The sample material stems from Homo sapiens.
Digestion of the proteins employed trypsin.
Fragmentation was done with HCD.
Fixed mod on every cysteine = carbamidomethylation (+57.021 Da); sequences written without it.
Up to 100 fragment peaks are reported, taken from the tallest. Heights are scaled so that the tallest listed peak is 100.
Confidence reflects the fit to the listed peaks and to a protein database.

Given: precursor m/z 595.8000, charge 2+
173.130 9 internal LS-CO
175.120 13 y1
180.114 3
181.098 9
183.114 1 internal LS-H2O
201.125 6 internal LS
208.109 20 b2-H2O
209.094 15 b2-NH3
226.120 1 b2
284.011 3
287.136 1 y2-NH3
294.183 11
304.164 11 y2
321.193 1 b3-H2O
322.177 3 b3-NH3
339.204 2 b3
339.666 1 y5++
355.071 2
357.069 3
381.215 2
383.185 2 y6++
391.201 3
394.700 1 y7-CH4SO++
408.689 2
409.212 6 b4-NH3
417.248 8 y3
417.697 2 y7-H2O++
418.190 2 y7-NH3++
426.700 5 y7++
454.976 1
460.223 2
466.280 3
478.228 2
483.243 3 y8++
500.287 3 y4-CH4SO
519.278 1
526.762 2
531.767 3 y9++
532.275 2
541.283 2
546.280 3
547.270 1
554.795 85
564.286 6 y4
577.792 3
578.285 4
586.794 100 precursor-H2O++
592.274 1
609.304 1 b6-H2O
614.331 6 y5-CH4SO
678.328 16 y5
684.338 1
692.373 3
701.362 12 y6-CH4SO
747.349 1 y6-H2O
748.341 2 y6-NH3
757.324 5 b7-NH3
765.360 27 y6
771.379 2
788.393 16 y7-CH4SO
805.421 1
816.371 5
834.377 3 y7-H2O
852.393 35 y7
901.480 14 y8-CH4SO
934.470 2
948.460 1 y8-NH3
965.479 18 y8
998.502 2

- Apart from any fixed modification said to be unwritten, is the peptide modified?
  Yes; oxidation on M7.

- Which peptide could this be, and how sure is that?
  QPLSSNM[+15.9949]IER
Probability correct: 0.99

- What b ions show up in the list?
  b2 and b3.

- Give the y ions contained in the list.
  y1, y2, y3, y4, y5, y6, y7, y8 and y9.

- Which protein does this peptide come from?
  DNA polymerase epsilon subunit 2 (POLE2, P56282), residues 55 to 64.